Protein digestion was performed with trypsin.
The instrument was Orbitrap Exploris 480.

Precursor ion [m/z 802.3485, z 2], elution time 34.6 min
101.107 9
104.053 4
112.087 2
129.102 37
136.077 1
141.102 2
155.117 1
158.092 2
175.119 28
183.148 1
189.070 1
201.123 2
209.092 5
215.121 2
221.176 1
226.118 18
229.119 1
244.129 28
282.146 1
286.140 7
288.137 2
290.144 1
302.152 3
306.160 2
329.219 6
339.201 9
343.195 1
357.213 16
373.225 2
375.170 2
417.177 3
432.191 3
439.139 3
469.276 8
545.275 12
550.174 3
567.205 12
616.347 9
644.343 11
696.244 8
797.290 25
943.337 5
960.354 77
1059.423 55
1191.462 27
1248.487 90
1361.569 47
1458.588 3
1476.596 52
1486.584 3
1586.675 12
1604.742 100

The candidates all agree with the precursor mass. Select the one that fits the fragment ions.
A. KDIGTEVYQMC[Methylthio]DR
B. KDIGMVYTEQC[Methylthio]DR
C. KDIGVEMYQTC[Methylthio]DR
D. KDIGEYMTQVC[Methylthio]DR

B

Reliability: very high, 99%
Annotation:
y_1 175.119
y_2 290.144
y_3 439.139
y_4 567.205
y_5 696.244
y_6 797.290
y_7 960.354
y_8 1059.423
b_2 244.129
b_3 357.213
b_5 545.275
b_6 644.343
y_1-NH3 158.092
y_4-NH3 550.174
b_2-H2O 226.118
b_3-H2O 339.201
a_1 101.107
a_3 329.219
a_6 616.347
internal-GM 189.070
internal-DI-CO 201.123
internal-DI 229.119
internal-DIG 286.140
internal-GMV 288.137
internal-IGM 302.152
internal-DIGM 417.177
imm(M) 104.053
imm(R-NH3) 112.087
imm(Y) 136.077